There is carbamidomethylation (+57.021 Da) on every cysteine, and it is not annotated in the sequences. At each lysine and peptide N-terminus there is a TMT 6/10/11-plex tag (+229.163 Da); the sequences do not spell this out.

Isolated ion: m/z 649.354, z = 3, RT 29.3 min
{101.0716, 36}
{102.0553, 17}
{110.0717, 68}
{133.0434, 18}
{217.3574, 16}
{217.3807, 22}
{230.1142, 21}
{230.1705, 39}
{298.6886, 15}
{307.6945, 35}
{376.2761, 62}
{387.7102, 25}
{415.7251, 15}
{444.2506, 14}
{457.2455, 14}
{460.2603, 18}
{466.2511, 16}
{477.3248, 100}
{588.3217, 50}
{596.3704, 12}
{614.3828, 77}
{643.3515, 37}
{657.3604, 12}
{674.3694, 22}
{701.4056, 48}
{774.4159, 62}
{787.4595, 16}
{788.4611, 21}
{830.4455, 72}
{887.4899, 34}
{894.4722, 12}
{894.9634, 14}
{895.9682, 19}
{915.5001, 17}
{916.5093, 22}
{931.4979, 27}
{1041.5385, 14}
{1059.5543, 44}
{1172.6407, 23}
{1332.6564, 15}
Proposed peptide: TEQLETQLCHTK
Estimated confidence: 0.99
Runners-up: none in contention
PTMs: only the fixed ones
Calculated mass: 1945.0345 Da
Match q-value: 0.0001
Measured neutral mass: 1945.040 Da
Ion assignments:
Q immonium	101.0716
E immonium	102.0553
H immonium	110.0717
C(cam) immonium	133.0434
internal-TQ	230.1142
tag ion	230.1705
y3-H2O++	298.6886
y3++	307.6945
y1+	376.2761
y4++	387.7102
y5++	444.2506
b2+	460.2603
y2+	477.3248
b3+	588.3217
y3-H2O+	596.3704
y3+	614.3828
precursor-H2O+++	643.3515
b4+	701.4056
y4+	774.4159
b5+	830.4455
y5+	887.4899
b6+	931.4979
b7-H2O+	1041.5385
b7+	1059.5543
b8+	1172.6407
b9+	1332.6564

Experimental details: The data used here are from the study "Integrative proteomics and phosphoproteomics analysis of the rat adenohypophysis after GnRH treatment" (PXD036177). The sample originates from Rattus norvegicus. The study asks how gonadotropin-releasing hormone (GnRH) stimulation changes protein abundance and protein phosphorylation in the rat adenohypophysis, in relation to FSH synthesis and secretion. Male rats received a GnRH analog (gonadorelin) or served as negative controls, three pooled replicates per group. Samples were TMT-labelled, combined, fractionated by high-pH HPLC and analysed for the proteome and an IMAC-enriched phosphoproteome. Experimental condition: material: adenohypophysis; multiplexed conditions: negative control and GnRH (gonadorelin) treated. Proteins were digested with trypsin. Setup: Q Exactive HF, HCD.